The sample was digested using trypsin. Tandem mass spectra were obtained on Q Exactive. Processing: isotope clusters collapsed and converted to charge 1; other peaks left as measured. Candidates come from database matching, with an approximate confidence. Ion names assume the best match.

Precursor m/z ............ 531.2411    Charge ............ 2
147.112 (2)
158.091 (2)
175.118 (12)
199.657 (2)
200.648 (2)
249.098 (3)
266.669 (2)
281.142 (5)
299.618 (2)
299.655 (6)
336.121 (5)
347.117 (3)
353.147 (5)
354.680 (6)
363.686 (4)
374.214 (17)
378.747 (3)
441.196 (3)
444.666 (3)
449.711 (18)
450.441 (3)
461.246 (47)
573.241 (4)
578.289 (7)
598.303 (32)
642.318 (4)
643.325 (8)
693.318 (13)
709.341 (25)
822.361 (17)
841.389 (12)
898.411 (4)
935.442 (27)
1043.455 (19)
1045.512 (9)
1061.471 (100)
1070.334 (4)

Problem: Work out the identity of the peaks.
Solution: y1 (175.118); y4 (374.214); y5 (461.246); y6 (598.303); y6²⁺ (299.655); y7²⁺ (363.686); y8 (841.389); y9 (898.411); y9²⁺ (449.711); b3 (336.121); y1-NH3 (158.091); y7-NH3 (709.341); y7-H2O²⁺ (354.680); y9-NH3²⁺ (441.196); precursor (1061.471)

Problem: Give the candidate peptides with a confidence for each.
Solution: YGDQHSAAGR 0.99

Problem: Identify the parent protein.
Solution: Protein furry homolog-like (FRYL, O94915), residues 2309 to 2318.

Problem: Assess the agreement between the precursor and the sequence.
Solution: The error is -0.9 ppm, given a calculated m/z of 531.2416.